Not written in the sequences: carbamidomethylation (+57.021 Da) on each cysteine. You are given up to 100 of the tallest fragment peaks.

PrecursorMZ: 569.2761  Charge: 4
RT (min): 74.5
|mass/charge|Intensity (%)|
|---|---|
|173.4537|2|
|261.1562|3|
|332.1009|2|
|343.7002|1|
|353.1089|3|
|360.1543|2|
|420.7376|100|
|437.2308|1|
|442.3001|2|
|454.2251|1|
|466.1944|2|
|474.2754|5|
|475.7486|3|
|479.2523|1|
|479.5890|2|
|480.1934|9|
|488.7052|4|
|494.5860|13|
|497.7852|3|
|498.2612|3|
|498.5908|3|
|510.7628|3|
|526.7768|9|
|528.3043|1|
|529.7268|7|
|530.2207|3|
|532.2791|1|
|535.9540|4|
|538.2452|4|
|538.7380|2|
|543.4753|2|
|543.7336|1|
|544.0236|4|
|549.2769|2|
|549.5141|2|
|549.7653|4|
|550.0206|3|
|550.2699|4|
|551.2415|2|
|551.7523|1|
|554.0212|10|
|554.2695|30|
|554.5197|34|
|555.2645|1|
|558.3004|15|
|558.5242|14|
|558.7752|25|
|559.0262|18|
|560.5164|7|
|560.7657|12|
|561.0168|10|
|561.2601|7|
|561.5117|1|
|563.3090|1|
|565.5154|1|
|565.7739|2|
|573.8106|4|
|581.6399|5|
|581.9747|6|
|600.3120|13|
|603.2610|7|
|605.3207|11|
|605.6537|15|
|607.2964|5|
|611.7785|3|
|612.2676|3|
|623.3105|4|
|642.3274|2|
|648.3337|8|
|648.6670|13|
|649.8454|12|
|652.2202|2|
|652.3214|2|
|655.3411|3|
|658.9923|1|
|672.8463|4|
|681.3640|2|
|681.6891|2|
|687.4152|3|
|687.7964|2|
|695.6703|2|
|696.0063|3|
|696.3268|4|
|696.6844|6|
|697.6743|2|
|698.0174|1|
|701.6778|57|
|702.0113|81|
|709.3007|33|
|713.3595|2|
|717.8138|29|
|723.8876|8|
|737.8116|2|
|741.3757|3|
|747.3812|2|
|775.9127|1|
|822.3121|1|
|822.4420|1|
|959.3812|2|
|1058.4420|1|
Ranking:
  [+43.0058]-QCEAHLGHVFPDGPKPTGQR - 0.75
Precursor neutral mass: 2273.075 Da
Interpreted peaks:
558.30  y5+
343.70  y6++
420.74  y8++
526.78  y10++
600.31  y11++
649.85  y12++
479.25  y13+++
498.26  y14+++
535.95  y15+++
581.64  y16+++
605.32  y17+++
648.33  y18+++
701.68  y19+++
332.10  b2+
488.71  b8++
538.25  b9++
611.78  b10++
717.81  b12++
652.22  b5-NH3+
822.31  b7-NH3+
959.38  b8-NH3+
480.19  b8-NH3++
1058.44  b9-NH3+
529.73  b9-NH3++
603.26  b10-NH3++
709.30  b12-NH3++
737.81  b13-NH3++
360.15  int. FPD
479.59  y13+++ iso1
498.59  y14+++ iso1
581.97  y16+++ iso1
605.65  y17+++ iso1
648.67  y18+++ iso1
702.01  y19+++ iso1

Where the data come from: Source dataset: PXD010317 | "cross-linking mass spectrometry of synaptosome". Material from Mus musculus was analysed. Experimental condition: run type: fraction series; strain: C57BL/6; material: hippocampus; extract: synaptosome fraction; treatment: DSSO cross-linking; fraction: SCX fraction 18. The peptides result from digestion with trypsin. Mass spectrometer LTQ Orbitrap Elite, fragmentation CID.